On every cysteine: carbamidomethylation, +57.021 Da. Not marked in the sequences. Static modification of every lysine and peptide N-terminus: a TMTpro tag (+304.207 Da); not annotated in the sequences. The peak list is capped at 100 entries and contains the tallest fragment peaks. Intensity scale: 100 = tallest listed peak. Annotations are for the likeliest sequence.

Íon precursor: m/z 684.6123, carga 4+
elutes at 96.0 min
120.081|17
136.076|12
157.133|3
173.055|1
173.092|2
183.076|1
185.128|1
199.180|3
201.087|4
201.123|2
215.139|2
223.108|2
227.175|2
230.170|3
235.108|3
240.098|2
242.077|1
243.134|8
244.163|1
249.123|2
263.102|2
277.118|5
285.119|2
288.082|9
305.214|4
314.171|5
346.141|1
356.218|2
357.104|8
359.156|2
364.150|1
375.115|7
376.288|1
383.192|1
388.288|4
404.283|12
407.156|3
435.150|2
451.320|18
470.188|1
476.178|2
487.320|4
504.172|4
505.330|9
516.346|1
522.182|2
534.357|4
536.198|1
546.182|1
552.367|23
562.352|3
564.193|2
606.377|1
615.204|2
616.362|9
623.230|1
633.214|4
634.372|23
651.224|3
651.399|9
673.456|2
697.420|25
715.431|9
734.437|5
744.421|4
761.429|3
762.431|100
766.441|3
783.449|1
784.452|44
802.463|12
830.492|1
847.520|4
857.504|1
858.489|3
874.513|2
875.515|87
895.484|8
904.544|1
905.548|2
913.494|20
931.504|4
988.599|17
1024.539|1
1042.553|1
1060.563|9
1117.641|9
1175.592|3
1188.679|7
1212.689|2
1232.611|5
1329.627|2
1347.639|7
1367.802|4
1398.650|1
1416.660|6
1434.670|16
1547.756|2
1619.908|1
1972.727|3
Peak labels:
immonium F 120.081
immonium Y 136.076
AI-28 internal 157.133
GD internal 173.055
EA-28 internal 173.092
EA-18 internal 183.076
AI internal 185.128
LI-28 internal 199.180
EA internal 201.087
IS internal 201.123
IE-28 internal 215.139
LI internal 227.175
DF-28 internal 235.108
SN[Ammonia-loss]G internal 242.077
IE internal 243.134
FE-28 internal 249.123
DF internal 263.102
FE internal 277.118
intact tag 305.214
IEA internal 314.171
FES-18 internal 346.141
LIE internal 356.218
SN[Ammonia-loss]GD internal 357.104
TEQ internal 359.156
FES internal 364.150
a1 376.288
b1 404.283
y1 451.320
b2-18 487.320
b2 505.330
y2-18 534.357
y2 552.367
a3 606.377
b3-18 616.362
b3 634.372
y3-18 697.420
y3 715.431
a4 734.437
b4-18 744.421
b4 762.431
y4-18 784.452
y4 802.463
a5 847.520
b5-18 857.504
b5-17 858.489
b5 875.515
y5-18 913.494
y5 931.504
b6 988.599
y6-18 1060.563
b7 1117.641
y7-18 1175.592
b8 1188.679
y8-18 1232.611
y9-18 1329.627
y9 1347.639
y10-18 1416.660
y10 1434.670
y11 1547.756
Plausible peptides:
#1 VTEQLIEAISN[Ammonia-loss]GDFESYTK 0.70
#2 anything else 0.30
Precursor neutral mass: 2734.420 Da

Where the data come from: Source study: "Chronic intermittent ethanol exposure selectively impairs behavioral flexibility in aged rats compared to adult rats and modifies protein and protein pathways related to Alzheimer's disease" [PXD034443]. Taxon: Rattus norvegicus. Sample conditions: material: hippocampus; time: young adult (8 weeks old at start); tmt mix: ethanol gavage and water gavage rats; fraction: 21. The protease here was trypsin. Instrument used: Q Exactive HF.